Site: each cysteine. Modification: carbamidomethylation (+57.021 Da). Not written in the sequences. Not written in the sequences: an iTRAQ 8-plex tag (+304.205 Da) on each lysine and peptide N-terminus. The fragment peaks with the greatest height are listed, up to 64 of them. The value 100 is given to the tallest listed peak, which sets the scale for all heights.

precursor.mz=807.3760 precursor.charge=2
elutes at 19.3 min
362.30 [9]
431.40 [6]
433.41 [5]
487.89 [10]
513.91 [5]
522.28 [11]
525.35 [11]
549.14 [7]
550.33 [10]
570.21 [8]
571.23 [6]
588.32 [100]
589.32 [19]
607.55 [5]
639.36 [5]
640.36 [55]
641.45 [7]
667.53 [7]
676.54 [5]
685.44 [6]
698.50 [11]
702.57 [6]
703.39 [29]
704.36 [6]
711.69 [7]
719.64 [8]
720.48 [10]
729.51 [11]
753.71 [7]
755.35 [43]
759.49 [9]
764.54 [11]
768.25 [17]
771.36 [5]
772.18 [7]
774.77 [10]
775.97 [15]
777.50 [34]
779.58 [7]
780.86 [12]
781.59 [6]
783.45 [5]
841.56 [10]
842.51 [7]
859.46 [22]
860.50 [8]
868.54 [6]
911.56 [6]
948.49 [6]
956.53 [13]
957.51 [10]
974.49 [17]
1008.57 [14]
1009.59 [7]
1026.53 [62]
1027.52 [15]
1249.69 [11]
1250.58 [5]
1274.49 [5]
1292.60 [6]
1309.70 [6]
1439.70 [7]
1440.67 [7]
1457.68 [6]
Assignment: GYDDRDYYSR
Confidence: near certain
Mods: only the fixed ones | Theoretical neutral mass: 1612.7425 Da | Precursor error: -3.1 ppm | Matched intensity: 59% | Bonds covered: 7 of 9 | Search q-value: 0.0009 | Protein: Transformer-2 protein homolog beta (Tra2b, P62997) | Precursor neutral mass: 1612.737 Da
Annotated peaks: 362.30 (b1+); 487.89 (y7++); 525.35 (b2+); 588.32 (y4+); 589.32 (y4+ 13C); 640.36 (b3+); 641.45 (b3+ 13C); 685.44 (y5-H2O+); 703.39 (y5+); 704.36 (y5+ 13C); 720.48 (b9++); 755.35 (b4+); 859.46 (y6+); 860.50 (y6+ 13C); 911.56 (b5+); 956.53 (y7-H2O+); 957.51 (y7-H2O+ 13C); 974.49 (y7+); 1008.57 (b6-H2O+); 1026.53 (b6+); 1027.52 (b6+ 13C); 1439.70 (b9+); 1440.67 (b9+ 13C)

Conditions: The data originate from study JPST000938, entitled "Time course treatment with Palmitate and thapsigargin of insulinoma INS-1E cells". This sample is of Rattus rattus origin. Conditions of this sample: material: INS-1E insulinoma cells; strain: INS-1E. Digestion protease: trypsin. MS/MS on LTQ Orbitrap Velos, fragmentation by CID. MS2 resolution: low (0.5 m/z tolerance).